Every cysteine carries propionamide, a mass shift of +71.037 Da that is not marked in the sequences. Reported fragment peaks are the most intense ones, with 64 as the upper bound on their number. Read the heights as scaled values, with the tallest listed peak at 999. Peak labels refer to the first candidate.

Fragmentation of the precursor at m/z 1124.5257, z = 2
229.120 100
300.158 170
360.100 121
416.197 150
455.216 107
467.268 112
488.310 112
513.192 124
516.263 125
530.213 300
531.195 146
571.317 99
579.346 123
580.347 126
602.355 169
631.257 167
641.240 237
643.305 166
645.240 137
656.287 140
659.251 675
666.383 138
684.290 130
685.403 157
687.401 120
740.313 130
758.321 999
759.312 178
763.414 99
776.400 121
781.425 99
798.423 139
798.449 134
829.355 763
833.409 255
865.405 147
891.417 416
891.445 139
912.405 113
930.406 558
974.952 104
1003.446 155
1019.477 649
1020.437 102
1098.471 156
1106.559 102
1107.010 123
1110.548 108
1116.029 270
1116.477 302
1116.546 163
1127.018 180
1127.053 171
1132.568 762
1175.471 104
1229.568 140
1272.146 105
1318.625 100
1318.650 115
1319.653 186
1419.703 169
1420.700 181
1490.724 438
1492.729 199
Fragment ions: y4 (488.310), y5 +N (602.355), y6 +C (776.400), y7 +D (891.417), y8 +Q (1019.477), y9 +I (1132.568), y10 +W (1318.650), y11 +T (1419.703), y12 +A (1490.724), y16^2+ (974.952), b2 +DI (229.120), b3 +A (300.158), b5 +DD (530.213), b6 +E (659.251), b7 +V (758.321), b8 +A (829.355), b9 +T (930.406), b10 +W (1116.477), b11 +I (1229.568), b6-H2O (641.240), b7-H2O (740.313), b9-H2O (912.405), b10-H2O (1098.471), a6 (631.257), parent-NH3^2+ (1116.029), y11 isotope (1420.700)
Ranked matches:
- DIADDEVATWIQDCNDLLK (0.99)
Formula: C96H150N24O36S | Matched intensity: 61% | Backbone bonds with an ion: 13 of 18 | Protein match: Nesprin-1 (SYNE1, Q8NF91) | Location: 7273-7291 | Measured neutral mass: 2247.037 Da

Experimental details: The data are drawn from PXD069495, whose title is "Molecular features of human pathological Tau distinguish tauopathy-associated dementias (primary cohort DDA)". The sample was obtained from Homo sapiens. Sample details: material: cerebral cortex; clinical group: chronic traumatic encephalopathy; extract: sarkosyl-insoluble fraction. Enzymatic digestion was performed using trypsin. The instrument used was timsTOF Pro.